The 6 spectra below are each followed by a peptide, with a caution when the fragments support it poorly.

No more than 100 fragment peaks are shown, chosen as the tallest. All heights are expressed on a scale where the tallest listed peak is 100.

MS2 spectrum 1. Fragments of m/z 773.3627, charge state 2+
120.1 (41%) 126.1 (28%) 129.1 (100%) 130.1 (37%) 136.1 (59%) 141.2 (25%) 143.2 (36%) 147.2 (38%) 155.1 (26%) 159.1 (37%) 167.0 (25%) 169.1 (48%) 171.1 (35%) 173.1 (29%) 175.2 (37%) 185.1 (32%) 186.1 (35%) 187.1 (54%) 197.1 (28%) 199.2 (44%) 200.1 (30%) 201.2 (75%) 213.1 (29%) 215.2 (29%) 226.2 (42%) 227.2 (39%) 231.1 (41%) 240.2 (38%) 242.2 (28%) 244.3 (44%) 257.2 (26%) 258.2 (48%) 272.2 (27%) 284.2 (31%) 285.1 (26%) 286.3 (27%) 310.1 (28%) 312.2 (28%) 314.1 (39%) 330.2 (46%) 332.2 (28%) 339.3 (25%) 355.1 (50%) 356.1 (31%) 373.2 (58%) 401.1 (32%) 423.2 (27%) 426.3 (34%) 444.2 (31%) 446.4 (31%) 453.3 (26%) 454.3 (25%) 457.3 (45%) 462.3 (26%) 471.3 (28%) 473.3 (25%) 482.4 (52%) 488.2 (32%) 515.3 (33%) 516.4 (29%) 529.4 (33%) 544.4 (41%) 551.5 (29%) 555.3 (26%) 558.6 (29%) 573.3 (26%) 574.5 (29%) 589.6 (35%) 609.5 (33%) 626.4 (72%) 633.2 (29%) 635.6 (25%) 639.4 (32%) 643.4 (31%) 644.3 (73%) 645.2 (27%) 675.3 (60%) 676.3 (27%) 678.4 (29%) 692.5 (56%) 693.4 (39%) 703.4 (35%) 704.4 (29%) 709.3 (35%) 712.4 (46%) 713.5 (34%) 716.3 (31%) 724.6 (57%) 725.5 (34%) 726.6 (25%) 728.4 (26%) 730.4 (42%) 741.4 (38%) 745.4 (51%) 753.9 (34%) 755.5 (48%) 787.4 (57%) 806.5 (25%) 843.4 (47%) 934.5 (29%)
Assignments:
147.2: y1 +K
457.3: y5
544.4: y6 +S
643.4: y7 +V
730.4: y8 +S
787.4: y9 +G
934.5: y10 +F
551.5: y11^2+ +S[Phospho]
231.1: b2 +TE
332.2: b3 +T
129.1: y1-H2O
286.3: y3-NH3
213.1: b2-H2O
724.6: precursor-H3PO4^2+
120.1: imm. F
Suggested sequence: TETIS[Phospho]FGSVSPGGVK
Reliability: 90%
Could also be: TET[Phospho]ISFGSVSPGGVK (10%)

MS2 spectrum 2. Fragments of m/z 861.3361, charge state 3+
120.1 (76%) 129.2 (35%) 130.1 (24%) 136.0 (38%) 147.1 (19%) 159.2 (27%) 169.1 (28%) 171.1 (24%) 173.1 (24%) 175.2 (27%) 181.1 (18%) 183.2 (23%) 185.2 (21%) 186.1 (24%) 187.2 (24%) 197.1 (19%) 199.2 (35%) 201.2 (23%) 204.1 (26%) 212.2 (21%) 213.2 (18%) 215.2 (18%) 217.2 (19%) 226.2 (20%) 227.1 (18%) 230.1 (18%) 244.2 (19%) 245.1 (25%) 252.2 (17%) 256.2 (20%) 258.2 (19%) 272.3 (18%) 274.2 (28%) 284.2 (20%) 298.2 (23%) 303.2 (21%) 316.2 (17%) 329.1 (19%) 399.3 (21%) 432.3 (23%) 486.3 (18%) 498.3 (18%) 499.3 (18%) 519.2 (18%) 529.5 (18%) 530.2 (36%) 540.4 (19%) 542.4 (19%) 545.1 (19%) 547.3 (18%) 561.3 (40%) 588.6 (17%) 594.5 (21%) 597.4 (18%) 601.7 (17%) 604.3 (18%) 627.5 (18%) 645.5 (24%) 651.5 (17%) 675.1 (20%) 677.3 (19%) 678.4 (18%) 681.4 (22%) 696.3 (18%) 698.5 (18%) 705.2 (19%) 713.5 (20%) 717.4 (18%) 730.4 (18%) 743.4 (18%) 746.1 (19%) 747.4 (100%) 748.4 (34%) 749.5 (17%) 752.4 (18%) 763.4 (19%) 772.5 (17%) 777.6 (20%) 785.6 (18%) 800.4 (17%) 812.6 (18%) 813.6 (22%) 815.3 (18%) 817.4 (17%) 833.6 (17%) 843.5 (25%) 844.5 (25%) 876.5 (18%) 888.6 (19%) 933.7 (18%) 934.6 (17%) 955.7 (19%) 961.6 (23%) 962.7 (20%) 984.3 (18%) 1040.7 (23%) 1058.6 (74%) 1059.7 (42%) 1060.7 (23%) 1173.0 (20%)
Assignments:
175.2: y1 +R
303.2: y2 +Q
432.3: y3 +E
561.3: y4 +E
747.4: y5 +W
1058.6: y8 +PTL
173.1: b2 +GD
843.5: y6-NH3
120.1: imm. F
159.2: imm. W
748.4: y5 13C
1059.7: y8 13C
Suggested sequence: GDEDFQSDSDS[Phospho]FNPTLWEEQR
Reliability: 55%
Could also be: GDEDFQS[Phospho]DSDSFNPTLWEEQR (25%); GDEDFQSDS[Phospho]DSFNPTLWEEQR (20%)

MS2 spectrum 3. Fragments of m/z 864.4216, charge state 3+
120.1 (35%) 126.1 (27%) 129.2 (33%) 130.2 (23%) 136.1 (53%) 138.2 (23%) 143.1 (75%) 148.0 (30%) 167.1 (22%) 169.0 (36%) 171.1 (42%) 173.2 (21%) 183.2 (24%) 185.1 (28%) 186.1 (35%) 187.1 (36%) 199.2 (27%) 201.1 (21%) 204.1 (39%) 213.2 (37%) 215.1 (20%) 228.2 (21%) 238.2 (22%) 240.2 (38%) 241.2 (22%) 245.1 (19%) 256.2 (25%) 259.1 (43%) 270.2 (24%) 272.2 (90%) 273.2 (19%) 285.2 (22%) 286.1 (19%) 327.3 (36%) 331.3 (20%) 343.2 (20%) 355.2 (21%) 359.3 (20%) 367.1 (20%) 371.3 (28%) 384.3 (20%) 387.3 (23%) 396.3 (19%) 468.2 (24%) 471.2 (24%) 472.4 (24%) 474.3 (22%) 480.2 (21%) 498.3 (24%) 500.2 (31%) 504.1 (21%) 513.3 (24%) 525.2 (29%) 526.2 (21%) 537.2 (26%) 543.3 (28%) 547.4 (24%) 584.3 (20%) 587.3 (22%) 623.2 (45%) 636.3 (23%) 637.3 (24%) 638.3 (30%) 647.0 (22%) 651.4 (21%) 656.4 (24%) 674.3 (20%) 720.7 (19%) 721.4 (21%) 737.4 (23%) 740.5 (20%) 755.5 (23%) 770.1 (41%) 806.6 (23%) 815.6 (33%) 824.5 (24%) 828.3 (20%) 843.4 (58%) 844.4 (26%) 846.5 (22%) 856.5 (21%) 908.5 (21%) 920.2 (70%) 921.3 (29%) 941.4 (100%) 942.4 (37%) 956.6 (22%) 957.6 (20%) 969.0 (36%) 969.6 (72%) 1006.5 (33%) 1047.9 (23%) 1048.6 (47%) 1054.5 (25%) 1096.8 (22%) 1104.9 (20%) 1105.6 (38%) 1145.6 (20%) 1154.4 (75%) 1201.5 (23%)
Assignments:
272.2: y2 +PR
623.2: y5 +PSS[Phospho]
1006.5: y9
828.3: y16^2+
969.0: y19^2+ +PAL
1105.6: y22^2+ +DGT
1154.4: y23^2+ +P
770.1: y23^3+
171.1: b2 +GL
285.2: b3 +N
525.2: y5-H3PO4
740.5: y7-H3PO4
480.2: b5-NH3
637.3: b7-H2O
638.3: b7-NH3
143.1: a2
908.5: y9-H3PO4 or a10
120.1: imm. F
Suggested sequence: GLNPDGTPALSTLGGFSPASKPSS[Phospho]PR
Reliability: 55%
Could also be: GLNPDGTPALSTLGGFSPASKPS[Phospho]SPR (35%)

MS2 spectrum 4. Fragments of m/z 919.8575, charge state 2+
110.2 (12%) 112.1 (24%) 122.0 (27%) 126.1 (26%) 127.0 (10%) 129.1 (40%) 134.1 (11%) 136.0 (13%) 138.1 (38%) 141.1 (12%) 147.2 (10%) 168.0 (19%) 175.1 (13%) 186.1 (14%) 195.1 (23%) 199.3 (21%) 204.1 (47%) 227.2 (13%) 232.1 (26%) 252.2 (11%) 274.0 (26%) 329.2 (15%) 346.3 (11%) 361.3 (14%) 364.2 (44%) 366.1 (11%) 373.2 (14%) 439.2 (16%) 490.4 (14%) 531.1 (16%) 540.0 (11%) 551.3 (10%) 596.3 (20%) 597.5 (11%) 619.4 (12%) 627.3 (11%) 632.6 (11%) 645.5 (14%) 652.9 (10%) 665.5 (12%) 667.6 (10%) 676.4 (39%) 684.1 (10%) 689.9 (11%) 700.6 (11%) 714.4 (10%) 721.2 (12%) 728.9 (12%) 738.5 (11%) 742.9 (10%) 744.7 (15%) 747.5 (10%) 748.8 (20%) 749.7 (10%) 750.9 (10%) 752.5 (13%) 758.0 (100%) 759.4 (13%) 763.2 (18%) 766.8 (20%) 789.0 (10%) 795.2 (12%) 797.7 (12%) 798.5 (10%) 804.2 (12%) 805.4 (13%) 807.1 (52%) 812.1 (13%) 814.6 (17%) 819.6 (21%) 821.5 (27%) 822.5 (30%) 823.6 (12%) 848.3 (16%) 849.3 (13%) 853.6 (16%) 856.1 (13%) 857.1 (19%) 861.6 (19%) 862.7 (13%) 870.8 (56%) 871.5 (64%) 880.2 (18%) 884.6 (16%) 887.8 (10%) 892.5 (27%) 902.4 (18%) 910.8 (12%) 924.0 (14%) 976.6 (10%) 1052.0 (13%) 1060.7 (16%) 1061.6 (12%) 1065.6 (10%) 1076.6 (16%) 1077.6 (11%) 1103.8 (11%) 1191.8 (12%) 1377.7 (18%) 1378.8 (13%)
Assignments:
175.1: y1 +R
232.1: y2 +G
361.3: y3 +E
490.4: y4 +E
619.4: y5 +E
676.4: y6 +G
805.4: y7 +E
892.5: y8 +S
645.5: y11^2+ +DS[Phospho]D
738.5: y13^2+ +GE
807.1: y14^2+ +H
227.2: b2 +LI
364.2: b3 +H
665.5: b6 +GED
1076.6: y10-H3PO4
1377.7: y13-H3PO4
758.0: y14-H3PO4^2+
346.3: b3-H2O
1065.6: b10-H3PO4
199.3: a2
870.8: precursor-H3PO4^2+
910.8: precursor-H2O^2+
110.2: imm. H
1077.6: y10-H3PO4 13C
1378.8: y13-H3PO4 13C
Suggested sequence: LIHGEDS[Phospho]DSEGEEEGR
Reliability: 85%
Could also be: LIHGEDSDS[Phospho]EGEEEGR (15%)

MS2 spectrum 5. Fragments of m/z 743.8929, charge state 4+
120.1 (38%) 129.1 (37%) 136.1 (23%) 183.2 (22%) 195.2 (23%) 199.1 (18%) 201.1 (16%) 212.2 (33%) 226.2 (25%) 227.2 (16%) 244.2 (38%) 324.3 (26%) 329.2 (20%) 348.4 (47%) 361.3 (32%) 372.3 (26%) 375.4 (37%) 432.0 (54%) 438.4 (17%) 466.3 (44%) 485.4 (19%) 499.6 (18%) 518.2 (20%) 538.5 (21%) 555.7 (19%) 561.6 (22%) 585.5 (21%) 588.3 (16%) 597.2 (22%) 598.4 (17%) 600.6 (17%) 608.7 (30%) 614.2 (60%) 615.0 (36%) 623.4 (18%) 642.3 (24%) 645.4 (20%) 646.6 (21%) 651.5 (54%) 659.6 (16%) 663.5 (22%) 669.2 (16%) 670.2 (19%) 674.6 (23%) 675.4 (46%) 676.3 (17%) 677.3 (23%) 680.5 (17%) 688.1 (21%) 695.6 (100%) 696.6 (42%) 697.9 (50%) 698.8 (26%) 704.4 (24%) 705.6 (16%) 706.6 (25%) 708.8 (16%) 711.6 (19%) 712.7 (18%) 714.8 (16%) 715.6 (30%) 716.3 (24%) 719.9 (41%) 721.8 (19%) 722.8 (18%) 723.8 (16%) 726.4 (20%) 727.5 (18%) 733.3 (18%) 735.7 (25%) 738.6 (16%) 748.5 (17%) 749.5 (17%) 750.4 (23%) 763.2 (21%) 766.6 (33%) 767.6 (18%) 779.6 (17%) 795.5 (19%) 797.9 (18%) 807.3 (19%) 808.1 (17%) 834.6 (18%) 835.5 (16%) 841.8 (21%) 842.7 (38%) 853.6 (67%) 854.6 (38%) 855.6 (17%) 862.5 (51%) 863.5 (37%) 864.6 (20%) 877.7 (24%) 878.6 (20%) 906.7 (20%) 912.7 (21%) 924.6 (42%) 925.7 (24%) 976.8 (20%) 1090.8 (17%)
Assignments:
244.2: y2 +PK
372.3: y4 +GA
485.4: y5 +L
695.6: y7 +PI
348.4: y7^2+
766.6: y8 +A
853.6: y9 +S
924.6: y10 +A
329.2: b3 +RGD
466.3: b4 +H
375.4: b6^2+ +PW
862.5: b7 +I
432.0: b7^2+
706.6: b12^2+
763.2: b13^2+ +I
877.7: b16^2+ +SAA
226.2: y2-H2O
906.7: y10-H2O
1090.8: b21-H3PO4^2+
129.1: y1-H2O or a1
719.9: precursor-H3PO4^4+
696.6: y7 13C
767.6: y8 13C
854.6: y9 13C
925.7: y10 13C
Suggested sequence: RGDHPWIPKPVQISAAS[Phospho]QASAPILGAPK
Reliability: 80%
Could also be: RGDHPWIPKPVQIS[Phospho]AASQASAPILGAPK (15%)

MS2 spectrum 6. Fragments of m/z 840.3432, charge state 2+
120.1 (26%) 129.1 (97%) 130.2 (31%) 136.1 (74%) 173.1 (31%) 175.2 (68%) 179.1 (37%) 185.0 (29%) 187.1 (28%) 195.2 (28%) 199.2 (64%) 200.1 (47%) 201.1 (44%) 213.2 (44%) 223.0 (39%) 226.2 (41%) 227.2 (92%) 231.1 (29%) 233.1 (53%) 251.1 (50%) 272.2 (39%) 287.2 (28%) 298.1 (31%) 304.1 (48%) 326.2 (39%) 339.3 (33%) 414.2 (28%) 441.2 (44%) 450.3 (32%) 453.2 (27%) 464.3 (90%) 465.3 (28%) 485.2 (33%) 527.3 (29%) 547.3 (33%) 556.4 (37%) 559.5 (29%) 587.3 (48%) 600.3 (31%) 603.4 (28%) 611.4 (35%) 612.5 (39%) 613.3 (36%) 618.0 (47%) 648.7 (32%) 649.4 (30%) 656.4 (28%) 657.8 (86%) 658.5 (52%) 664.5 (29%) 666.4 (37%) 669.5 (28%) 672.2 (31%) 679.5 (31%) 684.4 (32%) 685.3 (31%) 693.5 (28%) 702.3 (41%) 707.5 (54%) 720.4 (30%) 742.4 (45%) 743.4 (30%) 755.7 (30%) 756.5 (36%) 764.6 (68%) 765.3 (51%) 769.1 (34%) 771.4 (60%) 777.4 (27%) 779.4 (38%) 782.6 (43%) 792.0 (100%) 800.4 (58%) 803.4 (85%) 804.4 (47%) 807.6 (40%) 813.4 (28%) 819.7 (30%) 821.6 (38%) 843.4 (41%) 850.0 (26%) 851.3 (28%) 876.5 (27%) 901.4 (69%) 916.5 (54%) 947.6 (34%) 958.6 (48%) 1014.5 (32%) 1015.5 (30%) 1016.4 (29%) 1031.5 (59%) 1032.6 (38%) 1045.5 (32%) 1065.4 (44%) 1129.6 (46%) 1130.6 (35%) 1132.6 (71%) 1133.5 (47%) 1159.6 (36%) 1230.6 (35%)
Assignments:
175.2: y1 +R
800.4: y6
901.4: y7 +T
1014.5: y8 +I
1129.6: y9 +D
1230.6: y10 +T
251.1: b2 +YS
450.3: b4 +AQ
666.4: b6 +TD
779.4: b7 +I
587.3: y5-H3PO4
702.3: y6-H3PO4
803.4: y7-H3PO4
916.5: y8-H3PO4
1031.5: y9-H3PO4
1132.6: y10-H3PO4
233.1: b2-H2O
304.1: b3-H2O
223.0: a2
804.4: y7-H3PO4 13C
1032.6: y9-H3PO4 13C
1130.6: y9 13C
1133.5: y10-H3PO4 13C
Suggested sequence: YSAQTDITDDS[Phospho]LDR
Reliability: 99%

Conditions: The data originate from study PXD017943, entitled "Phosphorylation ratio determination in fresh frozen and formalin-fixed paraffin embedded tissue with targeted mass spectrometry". Species sampled: Homo sapiens. The study tests whether targeted parallel reaction monitoring (PRM) can determine phosphorylation ratios of selected phosphosites (AHNAK, CAMK2D, EIF4B, EGFR) in formalin-fixed paraffin-embedded (FFPE) tissue as well as in fresh frozen (FF) tissue. Normal brain and glioblastoma tissues were processed in parallel as FF and FFPE, with stable isotope labelled peptide spikes and repeated processing and injections to assess reproducibility. Instrument | Orbitrap Fusion Lumos. Expect fragment mass errors of up to 0.5 m/z.